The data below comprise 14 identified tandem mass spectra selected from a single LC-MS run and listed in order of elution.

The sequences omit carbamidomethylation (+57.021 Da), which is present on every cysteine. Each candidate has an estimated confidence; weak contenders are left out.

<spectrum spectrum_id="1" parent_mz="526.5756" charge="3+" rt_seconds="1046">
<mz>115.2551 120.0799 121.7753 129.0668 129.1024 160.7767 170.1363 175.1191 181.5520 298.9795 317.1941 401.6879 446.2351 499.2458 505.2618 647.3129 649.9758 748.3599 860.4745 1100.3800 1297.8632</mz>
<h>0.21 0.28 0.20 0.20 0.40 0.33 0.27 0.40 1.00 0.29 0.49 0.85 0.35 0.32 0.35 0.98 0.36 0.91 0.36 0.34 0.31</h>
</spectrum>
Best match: AGEKHCFTSNEAAR - highly likely
Peak labels:
y1	175.1191
y3	317.1941
y4	446.2351
y6	647.3129
y7	748.3599
b2	129.0668
immonium F	120.0799

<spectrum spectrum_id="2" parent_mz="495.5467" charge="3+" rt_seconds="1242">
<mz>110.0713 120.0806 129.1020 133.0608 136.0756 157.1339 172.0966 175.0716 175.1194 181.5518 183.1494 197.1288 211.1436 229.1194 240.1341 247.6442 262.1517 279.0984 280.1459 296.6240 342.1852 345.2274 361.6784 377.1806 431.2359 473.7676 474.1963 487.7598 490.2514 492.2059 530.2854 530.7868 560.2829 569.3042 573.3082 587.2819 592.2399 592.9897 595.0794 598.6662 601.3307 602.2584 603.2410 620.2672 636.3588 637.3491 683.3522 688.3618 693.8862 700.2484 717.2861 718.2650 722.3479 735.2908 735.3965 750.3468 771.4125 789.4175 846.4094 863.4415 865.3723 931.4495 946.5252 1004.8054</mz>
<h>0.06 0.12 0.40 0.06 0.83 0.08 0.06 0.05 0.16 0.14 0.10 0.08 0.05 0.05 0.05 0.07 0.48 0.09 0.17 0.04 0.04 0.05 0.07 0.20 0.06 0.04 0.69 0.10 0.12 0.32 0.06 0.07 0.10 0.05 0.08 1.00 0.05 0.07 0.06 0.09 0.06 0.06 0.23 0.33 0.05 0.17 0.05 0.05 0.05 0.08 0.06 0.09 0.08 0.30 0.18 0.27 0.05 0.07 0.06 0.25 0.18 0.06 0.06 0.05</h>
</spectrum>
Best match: SRDDLYDQDDSR - almost certain
Peak labels:
y1	175.1194
y2	262.1517
y3	377.1806
y4	492.2059
y5	620.2672
y6	735.2908
b4	474.1963
b5	587.2819
b6	750.3468
b7	865.3723
y5-H2O	602.2584
y5-NH3	603.2410
y6-H2O	717.2861
y6-NH3	718.2650
a6	722.3479
int(DL)	229.1194
int(YD)	279.0984
immonium Y	136.0756

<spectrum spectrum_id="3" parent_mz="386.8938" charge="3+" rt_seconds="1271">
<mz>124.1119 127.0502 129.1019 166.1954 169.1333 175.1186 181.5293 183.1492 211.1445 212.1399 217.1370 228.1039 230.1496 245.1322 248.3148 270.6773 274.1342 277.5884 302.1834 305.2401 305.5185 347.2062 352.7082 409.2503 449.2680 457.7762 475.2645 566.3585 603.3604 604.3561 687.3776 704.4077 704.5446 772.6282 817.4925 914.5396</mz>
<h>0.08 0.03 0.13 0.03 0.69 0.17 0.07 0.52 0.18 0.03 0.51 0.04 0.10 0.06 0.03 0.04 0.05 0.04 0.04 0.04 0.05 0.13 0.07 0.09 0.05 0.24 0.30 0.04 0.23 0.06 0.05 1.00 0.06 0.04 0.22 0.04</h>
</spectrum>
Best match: IMPITKQATR - almost certain
Peak labels:
y1	175.1186
y3	347.2062
y4	475.2645
y5	603.3604
y5^2	302.1834
y6	704.4077
y6^2	352.7082
y7	817.4925
y7^2	409.2503
y8	914.5396
y8^2	457.7762
y8^3	305.5185
b2	245.1322
y6-NH3	687.3776
y8-NH3^2	449.2680
a2	217.1370
int(PI-CO)	183.1492
int(PI)	211.1445
int(TK-H2O)	212.1399
int(TK)	230.1496

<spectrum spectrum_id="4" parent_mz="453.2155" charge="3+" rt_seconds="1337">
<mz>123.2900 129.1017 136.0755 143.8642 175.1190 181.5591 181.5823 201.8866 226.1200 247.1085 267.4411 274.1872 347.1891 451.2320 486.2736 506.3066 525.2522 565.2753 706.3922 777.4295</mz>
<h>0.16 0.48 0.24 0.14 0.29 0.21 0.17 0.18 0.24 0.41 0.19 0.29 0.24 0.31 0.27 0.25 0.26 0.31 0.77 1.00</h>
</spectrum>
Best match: QYQMNKNFER - highly likely
Peak labels:
y1	175.1190
y3	451.2320
y3^2	226.1200
y4	565.2753
y5^2	347.1891
y8-NH3^2	525.2522
immonium Y	136.0755

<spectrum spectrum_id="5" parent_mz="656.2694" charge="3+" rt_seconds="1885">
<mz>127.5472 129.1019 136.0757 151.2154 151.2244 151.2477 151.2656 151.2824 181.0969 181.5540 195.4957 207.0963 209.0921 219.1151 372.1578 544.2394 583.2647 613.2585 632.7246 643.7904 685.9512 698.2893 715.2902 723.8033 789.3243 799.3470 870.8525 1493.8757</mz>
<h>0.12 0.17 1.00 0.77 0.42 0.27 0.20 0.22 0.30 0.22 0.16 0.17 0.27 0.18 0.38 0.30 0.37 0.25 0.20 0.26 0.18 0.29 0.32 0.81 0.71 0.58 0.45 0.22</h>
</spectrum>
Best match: EPYMCAQCKTDFTCR - almost certain
Peak labels:
y4	583.2647
y5	698.2893
y6	799.3470
y8^2	544.2394
y10^2	643.7904
y11^2	723.8033
y12^2	789.3243
y13^2	870.8525
y14^3	613.2585
y11-NH3^2	715.2902
b2-H2O	209.0921
b3-H2O	372.1578
immonium Y	136.0757

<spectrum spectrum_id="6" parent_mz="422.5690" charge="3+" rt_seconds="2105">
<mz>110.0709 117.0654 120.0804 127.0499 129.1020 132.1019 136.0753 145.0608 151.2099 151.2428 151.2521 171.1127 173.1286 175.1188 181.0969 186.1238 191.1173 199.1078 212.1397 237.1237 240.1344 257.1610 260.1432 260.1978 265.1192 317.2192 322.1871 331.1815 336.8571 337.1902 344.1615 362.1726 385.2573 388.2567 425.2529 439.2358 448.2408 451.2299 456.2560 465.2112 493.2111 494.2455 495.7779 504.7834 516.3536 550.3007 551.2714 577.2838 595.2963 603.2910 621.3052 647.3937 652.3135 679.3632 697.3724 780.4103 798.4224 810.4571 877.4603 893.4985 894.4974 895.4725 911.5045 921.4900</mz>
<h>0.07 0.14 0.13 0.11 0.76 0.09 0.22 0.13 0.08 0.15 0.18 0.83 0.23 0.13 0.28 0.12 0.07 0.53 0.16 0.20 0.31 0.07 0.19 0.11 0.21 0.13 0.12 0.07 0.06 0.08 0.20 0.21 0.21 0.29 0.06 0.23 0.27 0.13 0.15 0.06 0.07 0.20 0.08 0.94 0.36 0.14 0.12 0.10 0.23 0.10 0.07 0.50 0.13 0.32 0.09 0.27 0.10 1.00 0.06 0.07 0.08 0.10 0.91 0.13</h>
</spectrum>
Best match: GSIPTYMKAGKL - almost certain
Peak labels:
y1	132.1019
y2	260.1978
y3	317.2192
y4	388.2567
y5	516.3536
y6	647.3937
y7	810.4571
y8	911.5045
y8^2	456.2560
y9^2	504.7834
y9^3	336.8571
b2	145.0608
y8-H2O	893.4985
y9-H2O^2	495.7779
b2-H2O	127.0499
b3-H2O	240.1344
b4-H2O	337.1902
a2	117.0654
int(PT-CO)	171.1127
int(PT-H2O)	181.0969
int(GK)	186.1238
int(PT)	199.1078
int(TY-CO)	237.1237
int(KAG)	257.1610
int(MK)	260.1432
int(TY)	265.1192
int(MKA)	331.1815
int(PTY-H2O)	344.1615
int(PTY)	362.1726
int(KAGK)	385.2573
int(PTYM)	493.2111
int(YMKA)	494.2455
int(PTYMK)	621.3052
immonium Y	136.0753
y8-H2O iso1	894.4974

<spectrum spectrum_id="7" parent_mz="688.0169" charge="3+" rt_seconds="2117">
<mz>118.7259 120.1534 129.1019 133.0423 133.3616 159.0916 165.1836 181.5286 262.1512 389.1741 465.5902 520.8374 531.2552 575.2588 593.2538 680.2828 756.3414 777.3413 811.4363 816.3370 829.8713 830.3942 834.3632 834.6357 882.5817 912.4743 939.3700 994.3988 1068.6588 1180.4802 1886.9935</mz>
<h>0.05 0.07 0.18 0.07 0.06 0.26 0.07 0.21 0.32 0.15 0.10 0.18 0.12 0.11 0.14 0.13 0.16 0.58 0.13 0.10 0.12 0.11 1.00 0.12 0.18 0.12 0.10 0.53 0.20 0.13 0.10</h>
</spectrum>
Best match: KLLKQLSAWCGPSSEDSR - highly likely
Peak labels:
y2	262.1512
y5	593.2538
y6	680.2828
y7	777.3413
y7^2	389.1741
y8	834.3632
y9	994.3988
y10	1180.4802
b8	882.5817
b9	1068.6588
immonium C(cam)	133.0423
immonium W	159.0916

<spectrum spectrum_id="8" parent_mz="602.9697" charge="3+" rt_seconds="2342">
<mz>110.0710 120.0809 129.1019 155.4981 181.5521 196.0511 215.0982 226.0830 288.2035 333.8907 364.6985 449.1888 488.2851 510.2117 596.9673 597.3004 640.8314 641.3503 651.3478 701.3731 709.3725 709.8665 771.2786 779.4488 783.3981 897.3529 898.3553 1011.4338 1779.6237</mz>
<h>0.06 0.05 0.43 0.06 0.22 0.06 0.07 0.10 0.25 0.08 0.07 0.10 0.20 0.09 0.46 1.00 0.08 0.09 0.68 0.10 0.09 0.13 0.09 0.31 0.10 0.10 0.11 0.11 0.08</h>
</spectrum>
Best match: QNFHMEQLKYAELR - highly likely
Peak labels:
y2	288.2035
y4	488.2851
y5	651.3478
y6	779.4488
y10^2	640.8314
y11^2	709.3725
b2-NH3	226.0830
b4-NH3	510.2117
b7-H2O	897.3529
b7-NH3	898.3553
b7-H2O^2	449.1888
b8-NH3	1011.4338
p-H2O^3	596.9673
p-NH3^3	597.3004
immonium H	110.0710
immonium F	120.0809

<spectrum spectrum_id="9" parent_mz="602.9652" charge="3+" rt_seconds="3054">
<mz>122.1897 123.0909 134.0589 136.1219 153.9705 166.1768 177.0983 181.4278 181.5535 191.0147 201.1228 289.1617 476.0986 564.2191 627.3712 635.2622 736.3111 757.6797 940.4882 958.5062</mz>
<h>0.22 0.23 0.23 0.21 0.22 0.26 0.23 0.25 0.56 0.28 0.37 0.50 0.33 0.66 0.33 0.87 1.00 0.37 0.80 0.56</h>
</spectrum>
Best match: EVFRLPTDLTACDNR - highly likely
Peak labels:
y2	289.1617
y4	564.2191
y5	635.2622
y6	736.3111
b8	958.5062
b5-H2O	627.3712
b8-H2O	940.4882
a2	201.1228

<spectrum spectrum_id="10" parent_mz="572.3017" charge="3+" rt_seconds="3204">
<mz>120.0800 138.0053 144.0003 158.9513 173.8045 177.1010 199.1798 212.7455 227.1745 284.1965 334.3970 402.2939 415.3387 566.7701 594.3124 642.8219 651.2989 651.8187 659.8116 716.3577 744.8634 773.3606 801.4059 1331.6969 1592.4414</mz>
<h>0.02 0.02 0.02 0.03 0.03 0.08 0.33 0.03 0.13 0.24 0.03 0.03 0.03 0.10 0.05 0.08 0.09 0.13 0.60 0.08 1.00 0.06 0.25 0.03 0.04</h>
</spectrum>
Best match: LLGLPYREPAERDW - highly likely
Peak labels:
y6	773.3606
y10^2	659.8116
y11^2	716.3577
y12^2	744.8634
y13^2	801.4059
b2	227.1745
b3	284.1965
y10-NH3^2	651.2989
a2	199.1798

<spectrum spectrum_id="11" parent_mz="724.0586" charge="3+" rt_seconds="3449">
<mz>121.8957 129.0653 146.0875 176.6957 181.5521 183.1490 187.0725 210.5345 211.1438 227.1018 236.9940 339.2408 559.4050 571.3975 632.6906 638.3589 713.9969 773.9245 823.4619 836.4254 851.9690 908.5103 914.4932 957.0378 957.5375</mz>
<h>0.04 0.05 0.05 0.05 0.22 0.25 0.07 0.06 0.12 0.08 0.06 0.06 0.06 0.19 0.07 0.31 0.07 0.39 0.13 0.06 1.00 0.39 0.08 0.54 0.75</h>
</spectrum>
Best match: AGEPLGVTFRVENNDLVIAR - highly likely
Peak labels:
y5	571.3975
y8	914.4932
y13^2	773.9245
y14^2	823.4619
y15^2	851.9690
y16^2	908.5103
y17^2	957.0378
y17^3	638.3589
b2	129.0653
int(PL-CO)	183.1490
int(GE)	187.0725
int(PL)	211.1438
int(EP)	227.1018
y17^2 iso1	957.5375

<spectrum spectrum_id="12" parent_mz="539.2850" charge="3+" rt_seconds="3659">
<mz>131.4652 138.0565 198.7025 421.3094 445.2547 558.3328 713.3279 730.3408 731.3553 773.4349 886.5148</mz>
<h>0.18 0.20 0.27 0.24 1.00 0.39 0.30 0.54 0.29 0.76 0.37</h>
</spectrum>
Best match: SGGSIDNVLSQIAAQR - highly likely
Peak labels:
y4	445.2547
y7	773.4349
y8	886.5148
b8	730.3408

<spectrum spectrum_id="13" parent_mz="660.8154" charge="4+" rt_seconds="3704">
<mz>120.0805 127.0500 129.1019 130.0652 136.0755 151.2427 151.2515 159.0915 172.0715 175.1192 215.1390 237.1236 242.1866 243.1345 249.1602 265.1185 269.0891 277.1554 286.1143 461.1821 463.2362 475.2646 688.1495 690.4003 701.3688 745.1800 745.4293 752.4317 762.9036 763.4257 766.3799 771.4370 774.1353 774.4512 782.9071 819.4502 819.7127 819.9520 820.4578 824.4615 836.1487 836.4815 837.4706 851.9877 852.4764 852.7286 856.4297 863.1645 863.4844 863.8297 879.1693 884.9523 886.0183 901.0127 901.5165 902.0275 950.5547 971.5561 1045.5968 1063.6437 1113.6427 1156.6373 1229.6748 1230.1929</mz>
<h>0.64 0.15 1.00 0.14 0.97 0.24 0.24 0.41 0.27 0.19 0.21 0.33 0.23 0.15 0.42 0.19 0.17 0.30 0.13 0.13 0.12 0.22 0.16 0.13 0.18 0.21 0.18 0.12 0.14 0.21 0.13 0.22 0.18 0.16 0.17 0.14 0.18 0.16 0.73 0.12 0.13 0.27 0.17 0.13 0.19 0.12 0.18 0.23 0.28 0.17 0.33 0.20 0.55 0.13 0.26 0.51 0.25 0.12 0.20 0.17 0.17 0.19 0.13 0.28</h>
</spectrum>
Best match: ANQQETEQFYFTKMKEYLEGR - highly likely
Peak labels:
y1	175.1192
y6	766.3799
y11^2	701.3688
y12^2	782.9071
y13^2	856.4297
immonium F	120.0805
immonium Y	136.0755

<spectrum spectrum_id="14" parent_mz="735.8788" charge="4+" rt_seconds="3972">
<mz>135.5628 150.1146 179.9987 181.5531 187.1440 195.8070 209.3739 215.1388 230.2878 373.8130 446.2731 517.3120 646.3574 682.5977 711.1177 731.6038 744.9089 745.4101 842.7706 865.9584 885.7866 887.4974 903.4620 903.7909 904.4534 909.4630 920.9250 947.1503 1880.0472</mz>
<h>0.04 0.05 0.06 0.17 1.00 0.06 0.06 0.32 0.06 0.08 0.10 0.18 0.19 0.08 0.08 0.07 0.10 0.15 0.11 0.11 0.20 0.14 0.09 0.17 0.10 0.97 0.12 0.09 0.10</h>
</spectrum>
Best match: TLAETERFFDELTKEKDQIEAALSR - highly likely
Peak labels:
y4	446.2731
y5	517.3120
y6	646.3574
y8	887.4974
y13^2	744.9089
y21^3	842.7706
y22^3	885.7866
y23^3	909.4630
y24^3	947.1503
b2	215.1388
a2	187.1440
y13^2 iso1	745.4101

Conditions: The origin of the sample is Homo sapiens. The sample was digested using trypsin. The instrument was Orbitrap Eclipse, and the fragmentation method was HCD.